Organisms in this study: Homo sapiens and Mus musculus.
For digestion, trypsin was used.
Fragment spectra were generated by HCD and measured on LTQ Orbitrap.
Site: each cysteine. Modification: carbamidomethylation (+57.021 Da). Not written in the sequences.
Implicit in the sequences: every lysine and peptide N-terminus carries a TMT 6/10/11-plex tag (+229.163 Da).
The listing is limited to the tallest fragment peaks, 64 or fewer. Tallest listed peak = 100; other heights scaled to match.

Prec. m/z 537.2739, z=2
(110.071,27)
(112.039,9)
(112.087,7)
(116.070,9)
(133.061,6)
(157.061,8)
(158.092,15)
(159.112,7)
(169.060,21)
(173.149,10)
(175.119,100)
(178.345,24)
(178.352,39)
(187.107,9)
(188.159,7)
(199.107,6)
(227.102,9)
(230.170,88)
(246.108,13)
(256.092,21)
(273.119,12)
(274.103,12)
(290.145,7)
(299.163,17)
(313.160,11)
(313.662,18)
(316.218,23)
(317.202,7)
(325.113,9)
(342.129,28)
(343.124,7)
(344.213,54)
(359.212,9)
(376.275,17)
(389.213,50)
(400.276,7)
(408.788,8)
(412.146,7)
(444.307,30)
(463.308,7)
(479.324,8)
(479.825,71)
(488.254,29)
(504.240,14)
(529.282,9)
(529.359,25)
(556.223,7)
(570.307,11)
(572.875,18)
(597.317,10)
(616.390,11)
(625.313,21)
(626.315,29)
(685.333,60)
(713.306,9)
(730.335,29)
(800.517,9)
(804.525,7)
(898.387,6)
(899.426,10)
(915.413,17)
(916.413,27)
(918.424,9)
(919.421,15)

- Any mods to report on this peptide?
  The answer is no.

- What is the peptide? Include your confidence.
    NPEDVDR	confident

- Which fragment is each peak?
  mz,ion
175.119,y1
230.170,whole tag
685.333,b4
344.213,b1
389.213,y3
730.335,y6
342.129,int. PED
316.218,a1
158.092,y1-NH3
504.240,y4
273.119,y2-NH3
570.307,b3
899.426,b6
713.306,y6-NH3
290.145,y2
556.223,int. PEDVD
112.087,immonium R-NH3

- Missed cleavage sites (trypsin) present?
  There are none.